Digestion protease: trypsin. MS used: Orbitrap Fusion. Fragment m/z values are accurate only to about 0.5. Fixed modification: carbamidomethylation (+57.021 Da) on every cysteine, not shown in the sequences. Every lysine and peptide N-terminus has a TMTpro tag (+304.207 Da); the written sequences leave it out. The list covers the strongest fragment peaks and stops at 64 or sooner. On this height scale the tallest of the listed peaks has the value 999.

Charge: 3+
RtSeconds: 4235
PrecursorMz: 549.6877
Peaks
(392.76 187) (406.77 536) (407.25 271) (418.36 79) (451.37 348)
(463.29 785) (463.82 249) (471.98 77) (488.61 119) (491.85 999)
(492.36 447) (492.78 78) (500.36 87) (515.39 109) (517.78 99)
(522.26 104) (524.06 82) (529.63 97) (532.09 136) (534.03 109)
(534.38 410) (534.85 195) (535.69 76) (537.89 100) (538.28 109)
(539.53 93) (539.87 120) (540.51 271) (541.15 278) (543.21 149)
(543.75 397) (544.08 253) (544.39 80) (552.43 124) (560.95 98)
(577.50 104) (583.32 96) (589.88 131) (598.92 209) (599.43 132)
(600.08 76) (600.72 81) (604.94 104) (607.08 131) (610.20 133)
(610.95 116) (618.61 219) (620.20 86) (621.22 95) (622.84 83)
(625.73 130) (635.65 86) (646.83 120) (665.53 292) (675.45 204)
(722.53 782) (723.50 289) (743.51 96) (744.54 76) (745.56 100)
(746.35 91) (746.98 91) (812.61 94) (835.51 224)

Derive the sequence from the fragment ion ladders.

The precursor's neutral mass is 1646.041 Da, given m/z 549.6877 and charge 3+.

In the y series, reading runs from the C-terminus and begins at water plus a proton (19.018):
y1 451.37: +432.35 = K(+304.21)
y2 552.43: +101.06 = T
y3 665.53: +113.10 = L/I
y4 722.53: +57.00 = G
y5 835.51: +112.98 = L/I
Subtract the last y ion from the whole peptide (MH+): 811.54 = a stretch that the mass alone does not identify

b ions in order from the N-terminus, measured from a proton (1.007):
b? 675.45: +674.44 = a stretch that the mass alone does not identify
b? 812.61: +137.16 = H

Sequence with mass gaps: <gap 674.44>HLGLTK. L stands for leucine or isoleucine, which have the same mass.

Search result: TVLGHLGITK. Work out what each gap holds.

[TMTpro]-TVLG accounts for the 674.44 gap (calc. 674.429).
Peptide mass: 1646.038 Da (calculated).

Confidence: 0.99
Annotated peaks:
406.77: b5^2
418.36: y5^2
451.37: y1
463.29: b6^2
491.85: b7^2
515.39: y7^2
534.38: y2-H2O
543.75: prec-H2O^3
552.43: y2
598.92: b9^2
665.53: y3
675.45: b4
722.53: y4
723.50: y4 13C
812.61: b5
835.51: y5